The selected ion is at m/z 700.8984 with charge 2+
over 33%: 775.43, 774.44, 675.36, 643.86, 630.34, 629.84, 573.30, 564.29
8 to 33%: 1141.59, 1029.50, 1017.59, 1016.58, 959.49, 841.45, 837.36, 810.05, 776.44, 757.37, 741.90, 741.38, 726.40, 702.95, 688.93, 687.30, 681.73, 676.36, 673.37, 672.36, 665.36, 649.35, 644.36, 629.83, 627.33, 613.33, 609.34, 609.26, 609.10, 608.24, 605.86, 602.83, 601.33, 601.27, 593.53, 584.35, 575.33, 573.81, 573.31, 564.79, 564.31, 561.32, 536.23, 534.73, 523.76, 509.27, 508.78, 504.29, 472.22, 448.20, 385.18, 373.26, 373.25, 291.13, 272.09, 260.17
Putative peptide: AAIEK[GG]VNGMLLK
Match probability: 0.99
Molecular formula: C61H109N17O18S
Monoisotopic mass: 1399.7857 Da
Precursor mass error: -2.5 ppm
Explained intensity: 42%
Fragment ions: 260.17 is y2 | 373.26 is y3 | 385.18 is b4 | 504.29 is y4 | 508.78 is y8²⁺ | 561.32 is y5 | 573.30 is y9²⁺ | 627.33 is b5 | 630.34 is y10²⁺ | 665.36 is y11²⁺ | 675.36 is y6 | 676.36 is y6 isotope | 726.40 is b6 | 757.37 is y7-NH3 | 774.44 is y7 | 775.43 is y7 isotope | 1016.58 is y8 | 1017.59 is y8 isotope | 1141.59 is b10

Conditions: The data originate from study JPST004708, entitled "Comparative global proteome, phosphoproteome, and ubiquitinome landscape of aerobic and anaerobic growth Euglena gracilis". Sample from Euglena gracilis. Conditions of this sample: strain: NIES-48; material: cells; treatment: aerobic; medium: nitrogen-free modified Cramer-Myers medium pH 3.5; extract: K-epsilon-GG ubiquitin remnant peptide enrichment; method: timsTOF HT, 60 min gradient, DDA. Peptides were generated by digestion with trypsin. Fragment masses are of low resolution, good to about 0.5 m/z.